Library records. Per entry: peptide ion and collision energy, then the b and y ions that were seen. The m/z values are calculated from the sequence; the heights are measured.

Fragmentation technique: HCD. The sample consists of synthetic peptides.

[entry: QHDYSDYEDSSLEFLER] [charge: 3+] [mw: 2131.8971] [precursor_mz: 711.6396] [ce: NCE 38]
|mz|abundance|annotation|
|-----|-----|-----|
|175.119|60|y1|
|266.125|14|b2|
|304.162|19|y2|
|381.152|5|b3|
|417.246|28|y3|
|544.215|4|b4|
|564.314|74|y4|
|693.357|100|y5|
|746.274|36|b6|
|806.441|48|y6|
|893.473|35|y7|
|909.337|32|b7|
|980.505|31|y8|
|1038.380|4|b8|
|1095.532|25|y9|
|1224.574|3|y10|
//

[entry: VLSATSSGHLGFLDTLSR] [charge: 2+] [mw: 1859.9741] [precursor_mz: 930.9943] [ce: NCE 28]
|mz|abundance|annotation|
|-----|-----|-----|
|175.119|9|y1|
|213.160|16|b2|
|262.151|6|y2|
|300.192|4|b3|
|371.229|3|b4|
|375.235|3|y3|
|476.283|43|y4|
|559.309|4|b6|
|579.817|5|y10^2+|
|591.310|21|y5|
|651.844|4|y12^2+|
|695.360|19|y13^2+|
|704.394|18|y6|
|745.884|26|y14^2+|
|781.402|31|y15^2+|
|800.422|5|b16^2+|
|824.918|89|y16^2+|
|840.421|39|b9|
|851.462|13|y7|
|881.460|27|y17^2+|
|908.484|100|y8|
|953.505|42|b10|
|1010.527|9|b11|
|1021.568|43|y9|
|1157.595|14|b12|
|1158.627|32|y10|
|1215.648|25|y11|
|1270.679|5|b13|
|1302.680|26|y12|
|1385.706|16|b14|
|1389.712|27|y13|
|1490.760|14|y14|
|1648.829|4|y16|
//

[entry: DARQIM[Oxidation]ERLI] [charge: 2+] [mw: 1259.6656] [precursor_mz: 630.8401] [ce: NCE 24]
|mz|abundance|annotation|
|-----|-----|-----|
|132.102|3|y1|
|343.172|2|b3|
|401.287|4|y3|
|508.751|6|b8^2+|
|537.808|2|y8^2+|
|573.327|100|y9^2+|
|860.393|3|b7|
|918.508|2|y7|
//

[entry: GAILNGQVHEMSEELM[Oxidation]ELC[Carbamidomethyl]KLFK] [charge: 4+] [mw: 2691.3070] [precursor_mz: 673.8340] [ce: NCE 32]
|mz|abundance|annotation|
|-----|-----|-----|
|129.066|22|b2|
|147.113|37|y1|
|242.150|100|b3|
|294.181|21|y2|
|404.741|12|y6^2+|
|407.265|13|y3|
|535.360|9|y4|
|542.780|16|y8^2+|
|599.322|11|y9^2+|
|663.843|15|y10^2+|
|695.391|26|y5|
|742.020|47|y18^3+|
|780.034|89|y19^3+|
|808.475|25|y6|
|817.729|93|y20^3+|
|855.423|15|y21^3+|
|901.922|25|y14^2+|
|937.518|27|y7|
|970.452|52|y15^2+|
|1019.986|22|y16^2+|
|1084.553|28|y8|
|1112.526|21|y18^2+|
//

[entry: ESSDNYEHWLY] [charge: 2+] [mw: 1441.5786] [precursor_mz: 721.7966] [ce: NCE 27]
|mz|abundance|annotation|
|-----|-----|-----|
|182.081|100|y1|
|217.082|21|b2|
|295.165|31|y2|
|419.141|4|b4|
|481.245|4|y3|
|574.718|8|b9^2+|
|613.759|4|y9^2+|
|618.303|25|y4|
|631.260|3|b10^2+|
|696.247|4|b6|
|747.346|21|y5|
|910.409|25|y6|
|962.349|18|b8|
|1024.452|24|y7|
|1139.479|14|y8|
|1148.428|21|b9|
|1226.511|41|y9|
|1261.512|16|b10|
|1313.543|7|y10|
//

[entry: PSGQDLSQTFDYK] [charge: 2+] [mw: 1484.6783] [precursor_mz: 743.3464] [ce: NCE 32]
|mz|abundance|annotation|
|-----|-----|-----|
|147.113|29|y1|
|185.092|48|b2|
|242.114|13|b3|
|310.176|100|y2|
|370.172|35|b4|
|425.203|27|y3|
|485.199|49|b5|
|572.271|22|y4|
|598.283|17|b6|
|673.319|29|y5|
|801.378|15|y6|
|813.374|10|b8|
|888.410|60|y7|
|914.421|5|b9|
|1001.494|35|y8|
|1116.521|33|y9|
|1176.517|27|b11|
|1244.579|6|y10|
|1301.601|27|y11|
|1388.633|28|y12|
//

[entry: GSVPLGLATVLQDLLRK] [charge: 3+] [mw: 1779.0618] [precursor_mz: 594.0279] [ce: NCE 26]
|mz|abundance|annotation|
|-----|-----|-----|
|145.061|1|b2|
|147.113|1|y1|
|244.129|2|b3|
|443.279|1|y7^2+|
|529.382|1|y4|
|543.338|1|y9^2+|
|578.856|3|y10^2+|
|635.398|2|y11^2+|
|644.409|1|y5|
|663.909|18|y12^2+|
|720.451|9|y13^2+|
|768.977|100|y14^2+|
|772.468|3|y6|
|818.511|2|y15^2+|
|885.552|3|y7|
|984.620|1|y8|
|1085.668|2|y9|
|1156.705|1|y10|
//

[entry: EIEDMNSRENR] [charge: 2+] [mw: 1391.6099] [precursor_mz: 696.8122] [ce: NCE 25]
|mz|abundance|annotation|
|-----|-----|-----|
|175.119|12|y1|
|289.162|58|y2|
|453.714|100|y7^2+|
|511.228|41|y8^2+|
|575.749|4|y9^2+|
|632.291|36|y10^2+|
|1104.463|40|b9|
|1218.505|14|b10|
//

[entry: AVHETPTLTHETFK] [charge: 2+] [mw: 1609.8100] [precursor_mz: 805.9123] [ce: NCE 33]
|mz|abundance|annotation|
|-----|-----|-----|
|147.113|11|y1|
|171.113|4|b2|
|294.181|12|y2|
|308.172|100|b3|
|395.229|23|y3|
|437.214|58|b4|
|524.271|16|y4|
|537.285|2|y9^2+|
|538.262|39|b5|
|544.280|2|b10^2+|
|608.801|7|b11^2+|
|635.315|2|b6|
|652.330|3|y11^2+|
|659.325|7|b12^2+|
|661.330|27|y5|
|720.859|47|y12^2+|
|736.362|3|b7|
|762.378|28|y6|
|770.394|3|y13^2+|
|849.446|2|b8|
|875.462|5|y7|
|950.494|3|b9|
|976.510|5|y8|
|1073.563|74|y9|
|1087.553|1|b10|
|1174.610|43|y10|
|1216.596|3|b11|
|1303.653|24|y11|
|1440.712|3|y12|
//

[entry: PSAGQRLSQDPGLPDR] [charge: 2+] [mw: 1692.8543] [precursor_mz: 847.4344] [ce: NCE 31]
|mz|abundance|annotation|
|-----|-----|-----|
|175.119|13|y1|
|185.092|1|b2|
|256.129|1|b3|
|387.199|3|y3|
|520.760|1|b10^2+|
|597.310|2|b6|
|597.797|1|b12^2+|
|627.333|1|y11^2+|
|654.357|100|y6|
|769.384|1|y7|
|897.442|1|y8|
|925.485|1|b9|
|984.474|1|y9|
|1040.512|90|b10|
|1097.559|1|y10|
|1194.586|1|b12|
|1307.670|3|b13|
|1519.750|5|b15|
//

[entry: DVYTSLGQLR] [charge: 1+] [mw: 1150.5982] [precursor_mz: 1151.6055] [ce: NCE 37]
|mz|abundance|annotation|
|-----|-----|-----|
|175.119|100|y1|
|215.103|49|b2|
|288.203|17|y2|
|378.166|55|b3|
|416.262|8|y3|
|473.283|24|y4|
|479.214|33|b4|
|566.246|8|b5|
|586.367|19|y5|
|673.399|15|y6|
|679.330|6|b6|
|736.351|5|b7|
|774.447|11|y7|
|937.510|9|y8|
|977.494|2|b9|
|1036.579|90|y9|
//

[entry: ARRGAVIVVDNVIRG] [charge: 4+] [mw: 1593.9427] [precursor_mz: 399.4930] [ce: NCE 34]
|mz|abundance|annotation|
|-----|-----|-----|
|232.140|14|y2|
|306.190|38|b6^2+|
|345.224|100|y3|
|362.732|78|b7^2+|
|412.267|81|b8^2+|
|444.293|14|y4|
|461.801|14|b9^2+|
|519.314|77|b10^2+|
|558.336|21|y5|
|576.336|33|b11^2+|
|673.363|13|y6|
|724.458|8|b7|
//